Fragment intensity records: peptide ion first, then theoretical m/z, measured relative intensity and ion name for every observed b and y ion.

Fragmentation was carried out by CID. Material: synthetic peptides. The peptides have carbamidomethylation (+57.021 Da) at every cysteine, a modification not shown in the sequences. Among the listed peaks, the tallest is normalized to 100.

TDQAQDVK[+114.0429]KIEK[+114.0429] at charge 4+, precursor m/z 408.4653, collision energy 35
[217.082, 35] <b_2>
[252.145, 2] <y_3++>
[261.156, 9] <y_1>
[291.843, 2] <y_5+++>
[316.192, 5] <y_4++>
[324.866, 13] <y_6+++>
[345.140, 11] <b_3>
[363.208, 15] <y_7+++>
[376.860, 4] <b_9+++>
[390.198, 85] <y_2>
[414.554, 3] <b_10+++>
[416.178, 10] <b_4>
[429.574, 42] <y_9+++>
[437.261, 27] <y_5++>
[457.569, 6] <b_11+++>
[472.260, 100] <y_10+++>
[486.795, 13] <y_6++>
[500.738, 61] <b_8++>
[503.282, 3] <y_3>
[510.602, 39] <y_11+++>
[544.236, 27] <b_5>
[564.786, 1] <b_9++>
[608.338, 2] <y_8++>
[621.328, 1] <b_10++>
[631.377, 4] <y_4>
[643.857, 11] <y_9++>
[659.263, 11] <b_6>

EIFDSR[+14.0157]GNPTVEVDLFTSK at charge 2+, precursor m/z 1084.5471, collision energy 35
[335.193, 6] <y_3>
[482.261, 19] <y_4>
[519.279, 3] <y_9++>
[566.275, 3] <b_10++>
[592.261, 1] <b_5>
[595.345, 42] <y_5>
[615.809, 2] <b_11++>
[618.330, 1] <y_11++>
[675.351, 2] <y_12++>
[680.331, 3] <b_12++>
[703.862, 2] <y_13++>
[710.372, 22] <y_6>
[729.865, 6] <b_13++>
[762.378, 7] <b_6>
[787.378, 7] <b_14++>
[788.920, 1] <y_14++>
[809.440, 16] <y_7>
[819.400, 6] <b_7>
[832.436, 100] <y_15++>
[843.920, 3] <b_15++>
[889.950, 6] <y_16++>
[917.455, 3] <b_16++>
[933.442, 32] <b_8>
[938.483, 32] <y_8>
[963.484, 6] <y_17++>
[967.978, 4] <b_17++>
[1011.494, 8] <b_18++>
[1020.026, 37] <y_18++>
[1030.495, 5] <b_9>
[1037.551, 11] <y_9>
[1131.543, 11] <b_10>
[1138.599, 3] <y_10>
[1230.611, 41] <b_11>
[1235.652, 23] <y_11>
[1349.695, 4] <y_12>
[1359.654, 27] <b_12>
[1406.716, 11] <y_13>
[1458.722, 26] <b_13>
[1573.749, 65] <b_14>
[1663.865, 2] <y_15>
[1686.833, 21] <b_15>
[1833.902, 22] <b_16>
[1934.949, 5] <b_17>

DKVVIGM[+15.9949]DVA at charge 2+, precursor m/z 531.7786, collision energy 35
[244.129, 5] <b_2>
[304.150, 6] <y_3>
[306.689, 1] <b_6++>
[343.198, 7] <b_3>
[442.266, 52] <b_4>
[451.186, 7] <y_4>
[487.255, 100] <b_9++>
[508.207, 59] <y_5>
[555.350, 68] <b_5>
[621.291, 39] <y_6>
[720.360, 4] <y_7>
[759.407, 14] <b_7>
[819.428, 15] <y_8>
[874.434, 7] <b_8>
[973.502, 4] <b_9>

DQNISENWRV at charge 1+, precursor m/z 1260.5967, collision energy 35
[574.310, 7] <y_4>
[790.384, 1] <y_6>
[903.468, 2] <y_7>
[987.417, 2] <b_8>
[1017.511, 2] <y_8>
[1143.518, 8] <b_9>
[1145.570, 100] <y_9>

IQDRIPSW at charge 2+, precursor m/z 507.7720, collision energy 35
[205.097, 21] <y_1>
[242.150, 16] <b_2>
[292.129, 7] <y_2>
[357.177, 6] <b_3>
[362.211, 11] <b_6++>
[387.201, 6] <y_6++>
[389.182, 83] <y_3>
[405.727, 19] <b_7++>
[451.230, 18] <y_7++>
[502.266, 2] <y_4>
[513.278, 3] <b_4>
[626.362, 100] <b_5>
[658.367, 8] <y_5>
[723.415, 3] <b_6>
[773.394, 61] <y_6>
[810.447, 35] <b_7>
[901.453, 6] <y_7>

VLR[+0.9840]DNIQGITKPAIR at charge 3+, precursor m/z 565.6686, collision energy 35
[175.119, 1] <y_1>
[185.626, 16] <b_3++>
[213.160, 16] <b_2>
[228.650, 8] <y_4++>
[300.161, 4] <b_5++>
[343.221, 3] <y_6++>
[359.240, 1] <y_3>
[370.245, 8] <b_3>
[399.763, 3] <y_7++>
[420.732, 1] <b_7++>
[428.274, 11] <y_8++>
[449.243, 4] <b_8++>
[456.293, 36] <y_4>
[485.272, 3] <b_4>
[492.303, 10] <y_9++>
[505.785, 2] <b_9++>
[548.846, 16] <y_10++>
[556.309, 27] <b_10++>
[584.388, 7] <y_5>
[599.315, 8] <b_5>
[605.867, 19] <y_11++>
[663.380, 100] <y_12++>
[668.883, 2] <b_12++>
[685.436, 22] <y_6>
[704.401, 2] <b_13++>
[712.399, 10] <b_6>
[741.923, 66] <y_13++>
[760.943, 1] <b_14++>
[798.520, 7] <y_7>
[840.457, 6] <b_7>
[855.541, 7] <y_8>
[897.479, 9] <b_8>
[983.600, 2] <y_9>
[1010.563, 7] <b_9>
[1111.611, 3] <b_10>

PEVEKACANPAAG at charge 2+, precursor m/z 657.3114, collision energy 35
[227.103, 7] <b_2>
[315.166, 27] <y_4>
[326.171, 11] <b_3>
[327.676, 4] <b_6++>
[407.692, 4] <b_7++>
[429.209, 8] <y_5>
[430.208, 2] <y_9++>
[443.210, 6] <b_8++>
[455.214, 18] <b_4>
[500.246, 7] <y_6>
[544.264, 5] <y_11++>
[548.758, 21] <b_10++>
[583.309, 23] <b_5>
[584.277, 89] <b_11++>
[608.785, 11] <y_12++>
[619.795, 100] <b_12++>
[731.314, 7] <y_8>
[814.376, 11] <b_7>
[859.409, 12] <y_9>
[885.413, 22] <b_8>
[988.452, 9] <y_10>
[999.456, 58] <b_9>
[1087.520, 14] <y_11>
[1096.509, 1] <b_10>
[1167.546, 1] <b_11>

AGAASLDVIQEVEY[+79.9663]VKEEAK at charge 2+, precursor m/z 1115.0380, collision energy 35
[347.193, 6] <y_3>
[358.172, 3] <b_5>
[471.256, 8] <b_6>
[476.235, 29] <y_4>
[586.283, 32] <b_7>
[604.330, 47] <y_5>
[652.294, 2] <y_10++>
[685.352, 42] <b_8>
[703.398, 40] <y_6>
[716.324, 4] <y_11++>
[772.866, 7] <y_12++>
[798.436, 28] <b_9>
[822.400, 14] <y_13++>
[877.424, 3] <b_16++>
[879.914, 11] <y_14++>
[926.494, 17] <b_10>
[936.456, 18] <y_15++>
[941.945, 11] <b_17++>
[946.428, 63] <y_7>
[979.972, 43] <y_16++>
[1006.467, 13] <b_18++>
[1015.490, 19] <y_17++>
[1041.985, 15] <b_19++>
[1051.009, 10] <y_18++>
[1055.537, 22] <b_11>
[1075.471, 86] <y_8>
[1079.519, 10] <y_19++>
[1154.605, 15] <b_12>
[1174.539, 79] <y_9>
[1283.648, 15] <b_13>
[1303.582, 18] <y_10>
[1431.640, 9] <y_11>
[1526.677, 23] <b_14>
[1544.724, 100] <y_12>
[1625.746, 21] <b_15>
[1643.793, 39] <y_13>
[1753.841, 3] <b_16>
[1758.820, 34] <y_14>
[1871.904, 6] <y_15>
[1882.883, 9] <b_17>
[1958.936, 4] <y_16>

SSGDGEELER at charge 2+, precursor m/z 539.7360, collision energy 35
[175.071, 20] <b_2>
[232.093, 3] <b_3>
[304.162, 24] <y_2>
[347.120, 32] <b_4>
[404.141, 6] <b_5>
[417.246, 30] <y_3>
[424.193, 3] <y_7++>
[452.704, 50] <y_8++>
[496.220, 29] <y_9++>
[533.184, 18] <b_6>
[546.288, 43] <y_4>
[662.226, 11] <b_7>
[675.331, 21] <y_5>
[732.352, 76] <y_6>
[775.310, 11] <b_8>
[847.379, 25] <y_7>
[904.353, 100] <b_9>
[991.433, 1] <y_9>

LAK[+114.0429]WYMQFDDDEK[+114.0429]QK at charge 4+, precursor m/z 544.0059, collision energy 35
[185.128, 8] <b_2>
[259.158, 2] <y_3++>
[275.171, 3] <y_2>
[292.807, 3] <y_6+++>
[307.176, 4] <b_4++>
[323.680, 4] <y_4++>
[380.172, 11] <y_8+++>
[381.193, 7] <y_5++>
[388.708, 9] <b_5++>
[422.858, 27] <y_9+++>
[427.266, 14] <b_3>
[438.707, 4] <y_6++>
[454.228, 28] <b_6++>
[466.538, 25] <y_10+++>
[496.220, 10] <y_7++>
[517.309, 15] <y_3>
[518.258, 27] <b_7++>
[520.893, 12] <y_11+++>
[569.754, 41] <y_8++>
[582.919, 6] <y_12+++>
[591.792, 3] <b_8++>
[613.346, 7] <b_4>
[633.784, 45] <y_9++>
[646.352, 7] <y_4>
[649.305, 2] <b_9++>
[663.632, 100] <y_13+++>
[676.304, 4] <b_14+++>
[687.311, 25] <y_14+++>
[699.304, 53] <y_10++>
[706.819, 4] <b_10++>
[761.379, 42] <y_5>
[764.332, 4] <b_11++>
[776.409, 14] <b_5>
[780.835, 11] <y_11++>
[828.854, 2] <b_12++>
[873.875, 2] <y_12++>
[876.406, 3] <y_6>
[907.449, 4] <b_6>
[991.433, 2] <y_7>
[1138.501, 1] <y_8>

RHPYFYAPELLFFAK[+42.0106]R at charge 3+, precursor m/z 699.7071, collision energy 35
[294.167, 1] <b_2>
[345.224, 17] <y_2>
[355.703, 4] <y_5++>
[412.245, 3] <y_6++>
[416.262, 25] <y_3>
[432.711, 9] <b_6++>
[468.230, 15] <b_7++>
[468.787, 10] <y_7++>
[516.756, 3] <b_8++>
[554.283, 3] <b_4>
[563.330, 58] <y_4>
[581.277, 54] <b_9++>
[617.353, 7] <y_10++>
[637.819, 42] <b_10++>
[694.362, 16] <b_11++>
[710.398, 69] <y_5>
[767.896, 100] <b_12++>
[772.419, 1] <y_12++>
[823.482, 21] <y_6>
[841.430, 52] <b_13++>
[864.415, 7] <b_6>
[876.948, 54] <b_14++>
[902.477, 4] <y_14++>
[935.452, 33] <b_7>
[936.567, 21] <y_7>
[962.001, 45] <b_15++>
[1065.609, 2] <y_8>
[1161.548, 3] <b_9>
[1162.662, 13] <y_9>
[1233.699, 1] <y_10>
[1274.632, 3] <b_10>
[1387.716, 2] <b_11>

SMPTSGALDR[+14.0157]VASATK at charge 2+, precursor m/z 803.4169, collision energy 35
[248.160, 1] <y_2>
[316.133, 1] <b_3>
[319.198, 2] <y_3>
[406.230, 5] <y_4>
[431.243, 1] <y_8++>
[477.267, 4] <y_5>
[551.814, 1] <y_11++>
[561.234, 2] <b_6>
[565.287, 2] <b_11++>
[576.335, 4] <y_6>
[595.330, 6] <y_12++>
[600.806, 7] <b_12++>
[632.271, 1] <b_7>
[644.322, 2] <b_13++>
[645.854, 2] <y_13++>
[679.840, 2] <b_14++>
[694.381, 100] <y_14++>
[730.364, 3] <b_15++>
[745.355, 4] <b_8>
[746.452, 22] <y_7>
[759.901, 8] <y_15++>
[860.382, 4] <b_9>
[861.479, 5] <y_8>
[974.563, 7] <y_9>
[1045.600, 3] <y_10>
[1102.621, 7] <y_11>
[1129.567, 5] <b_11>
[1189.654, 5] <y_12>
[1200.604, 10] <b_12>
[1287.636, 4] <b_13>
[1290.701, 2] <y_13>
[1358.673, 11] <b_14>
[1387.754, 5] <y_14>
[1459.721, 5] <b_15>

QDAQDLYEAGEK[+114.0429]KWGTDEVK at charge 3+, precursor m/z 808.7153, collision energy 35
[244.093, 1] <b_2>
[246.181, 4] <y_2>
[315.130, 5] <b_3>
[375.224, 6] <y_3>
[443.188, 2] <b_4>
[490.251, 2] <y_4>
[558.215, 2] <b_5>
[591.298, 3] <y_5>
[602.820, 20] <y_9++>
[648.320, 14] <y_6>
[667.341, 2] <y_10++>
[671.299, 1] <b_6>
[695.852, 17] <y_11++>
[731.370, 49] <y_12++>
[795.892, 23] <y_13++>
[834.399, 20] <y_7>
[877.423, 100] <y_14++>
[888.913, 1] <b_14++>
[933.965, 80] <y_15++>
[962.494, 5] <y_8>
[963.405, 3] <b_8>
[991.479, 39] <y_16++>
[1025.461, 2] <b_17++>
[1034.443, 2] <b_9>
[1055.508, 8] <y_17++>
[1089.982, 3] <b_18++>
[1091.464, 31] <b_10>
[1139.517, 5] <b_19++>
[1148.540, 8] <y_19++>
[1204.632, 2] <y_9>
[1220.507, 1] <b_11>

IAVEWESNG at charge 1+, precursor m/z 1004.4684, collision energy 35
[413.239, 8] <b_4>
[592.236, 37] <y_5>
[599.319, 15] <b_5>
[721.279, 16] <y_6>
[728.361, 89] <b_6>
[815.393, 50] <b_7>
[820.347, 14] <y_7>
[891.384, 4] <y_8>
[929.436, 100] <b_8>